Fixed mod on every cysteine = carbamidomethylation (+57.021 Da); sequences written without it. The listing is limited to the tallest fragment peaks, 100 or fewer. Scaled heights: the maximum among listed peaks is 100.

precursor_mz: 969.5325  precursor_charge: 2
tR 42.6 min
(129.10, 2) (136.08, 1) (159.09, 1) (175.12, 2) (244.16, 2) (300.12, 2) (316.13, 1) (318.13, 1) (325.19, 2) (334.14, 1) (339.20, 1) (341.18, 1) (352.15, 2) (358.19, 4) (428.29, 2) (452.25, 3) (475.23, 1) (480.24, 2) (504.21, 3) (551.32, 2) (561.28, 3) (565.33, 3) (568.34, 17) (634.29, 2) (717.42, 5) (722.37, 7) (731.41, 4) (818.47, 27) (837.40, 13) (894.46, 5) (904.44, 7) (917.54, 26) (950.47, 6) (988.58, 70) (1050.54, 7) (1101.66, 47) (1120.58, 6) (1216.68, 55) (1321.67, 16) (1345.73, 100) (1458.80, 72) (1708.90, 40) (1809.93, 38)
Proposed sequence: KTSYLEDIAVTTGATLVR
Assignment confidence: 0.99
PTMs: none
Precursor error: +1.8 ppm
Explained intensity: 85%
Backbone bonds with an ion: 11 of 17
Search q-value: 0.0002
From protein: Uncharacterized protein (PPAR00522_LOCUS17685, A0A7S0VJG3)
Location: 320-337
Order not shown by the fragments: S3-Y4, T12-V17
What each peak is: 136.08 is imm(Y), 175.12 is y1, 334.14 is TSY-H2O internal, 352.15 is TSY internal, 452.25 is a4, 480.24 is b4, 717.42 is y7, 722.37 is b6, 818.47 is y8, 837.40 is b7, 917.54 is y9, 950.47 is b8, 988.58 is y10, 1101.66 is y11, 1120.58 is b10, 1216.68 is y12, 1345.73 is y13, 1458.80 is y14, 1708.90 is y16, 1809.93 is y17

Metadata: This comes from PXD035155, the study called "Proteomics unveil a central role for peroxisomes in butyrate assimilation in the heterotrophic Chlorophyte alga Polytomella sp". Species sampled: Polytomella sp. SAG 198.80. Protease for the digest: trypsin. Measured on Q Exactive HF.